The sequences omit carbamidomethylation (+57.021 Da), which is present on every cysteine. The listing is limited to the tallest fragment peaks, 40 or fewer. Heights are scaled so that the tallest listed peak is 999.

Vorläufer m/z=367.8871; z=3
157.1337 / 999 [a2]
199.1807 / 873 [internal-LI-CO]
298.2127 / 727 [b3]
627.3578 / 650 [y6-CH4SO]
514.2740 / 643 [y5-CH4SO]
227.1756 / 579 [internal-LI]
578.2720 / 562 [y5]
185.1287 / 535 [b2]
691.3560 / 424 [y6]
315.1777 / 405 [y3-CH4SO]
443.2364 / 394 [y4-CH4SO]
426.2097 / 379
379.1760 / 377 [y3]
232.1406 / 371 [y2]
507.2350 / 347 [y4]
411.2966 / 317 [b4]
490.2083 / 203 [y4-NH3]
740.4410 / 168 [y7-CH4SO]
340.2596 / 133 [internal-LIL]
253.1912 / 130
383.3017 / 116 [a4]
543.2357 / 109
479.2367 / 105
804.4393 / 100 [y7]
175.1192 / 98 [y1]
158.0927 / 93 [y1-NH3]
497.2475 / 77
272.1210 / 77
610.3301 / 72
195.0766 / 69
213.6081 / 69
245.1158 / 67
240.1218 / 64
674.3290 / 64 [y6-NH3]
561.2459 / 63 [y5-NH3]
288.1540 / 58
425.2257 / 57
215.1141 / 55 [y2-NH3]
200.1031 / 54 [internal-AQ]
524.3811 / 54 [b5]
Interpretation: ALILLAQM[Oxidation]GR - 99%
Modifications: oxidation on M8; Precursor error: +1.7 ppm

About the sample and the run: Species sampled: Homo sapiens. The sample was digested using trypsin. Acquired with HCD fragmentation.